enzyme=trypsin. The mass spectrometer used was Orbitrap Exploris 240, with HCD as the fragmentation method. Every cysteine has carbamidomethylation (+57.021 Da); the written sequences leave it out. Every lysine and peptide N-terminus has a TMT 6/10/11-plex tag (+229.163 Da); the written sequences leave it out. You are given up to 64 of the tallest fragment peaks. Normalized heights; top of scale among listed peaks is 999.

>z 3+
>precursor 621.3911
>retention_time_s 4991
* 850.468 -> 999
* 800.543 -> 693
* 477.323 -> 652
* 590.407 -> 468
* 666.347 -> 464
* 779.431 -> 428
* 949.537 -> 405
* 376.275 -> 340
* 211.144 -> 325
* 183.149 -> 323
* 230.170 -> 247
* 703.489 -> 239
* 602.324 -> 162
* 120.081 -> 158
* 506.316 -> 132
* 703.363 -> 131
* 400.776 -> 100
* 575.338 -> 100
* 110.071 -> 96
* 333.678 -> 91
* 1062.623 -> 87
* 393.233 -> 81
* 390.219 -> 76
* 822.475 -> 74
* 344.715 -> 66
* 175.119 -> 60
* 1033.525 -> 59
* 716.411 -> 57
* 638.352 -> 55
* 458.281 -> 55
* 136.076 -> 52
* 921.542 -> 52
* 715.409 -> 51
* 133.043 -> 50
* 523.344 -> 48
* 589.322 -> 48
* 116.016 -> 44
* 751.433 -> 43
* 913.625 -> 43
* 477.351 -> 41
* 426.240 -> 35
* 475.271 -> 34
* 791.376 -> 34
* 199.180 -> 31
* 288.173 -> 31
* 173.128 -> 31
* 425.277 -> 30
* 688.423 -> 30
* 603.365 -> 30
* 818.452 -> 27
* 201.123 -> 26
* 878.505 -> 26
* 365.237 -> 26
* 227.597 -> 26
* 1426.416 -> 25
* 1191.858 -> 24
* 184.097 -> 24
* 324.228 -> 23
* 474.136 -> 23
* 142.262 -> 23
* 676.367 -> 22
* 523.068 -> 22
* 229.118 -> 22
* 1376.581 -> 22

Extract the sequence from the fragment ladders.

Precursor at m/z 621.3911 and 3+, hence neutral mass 1861.151 Da.

Beginning at water plus a proton (19.018), read the y ions from the C-terminus:
y1 376.275: +357.257 = K(+229.16)
y2 477.323: +101.048 = T
y3 590.407: +113.084 = L/I
y4 703.489: +113.082 = L/I
y5 800.543: +97.054 = P
y6 913.625: +113.082 = L/I
Going from the last y ion to the whole peptide (MH+): 948.53 = a gap (residues unknown)

b-ion series, N-terminus onward, starting at 1.007 (a proton):
b1 393.233: +392.226 = Y with the terminal +229.16
b2 506.316: +113.083 = L/I
b3 666.347: +160.031 = C(+57.02)
b4 779.431: +113.084 = L/I
b5 850.468: +71.037 = A
b6 949.537: +99.069 = V
b7 1062.623: +113.086 = L/I

The matching peptide is YLCLAVLPLITK; 1861.152 Da is its calculated mass. The ladders do not distinguish L from I.

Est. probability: 0.99
Fragment matches: 376.28: y(1)+; 477.32: y(2)+; 590.41: y(3)+; 703.49: y(4)+; 800.54: y(5)+; 400.78: y(5)++; 913.63: y(6)+; 393.23: b(1)+; 506.32: b(2)+; 666.35: b(3)+; 779.43: b(4)+; 850.47: b(5)+; 949.54: b(6)+; 1062.62: b(7)+; 365.24: a(1)+; 638.35: a(3)+; 751.43: a(4)+; 822.48: a(5)+; 921.54: a(6)+; 183.15: internal LP-CO; 211.14: internal LP; 324.23: internal LPL; 425.28: internal PLIT; 133.04: imm(C(cam)); 136.08: imm(Y); 230.17: cleaved tag
Probable second peptide in the scan: IDMNLTDLLGELQR/3 at m/z 620.68, with 175.12: y(1)+; 458.28: b(2)+; 589.32: b(3)+; 602.32: y(5)+; 703.36: b(4)+; 715.41: y(6)+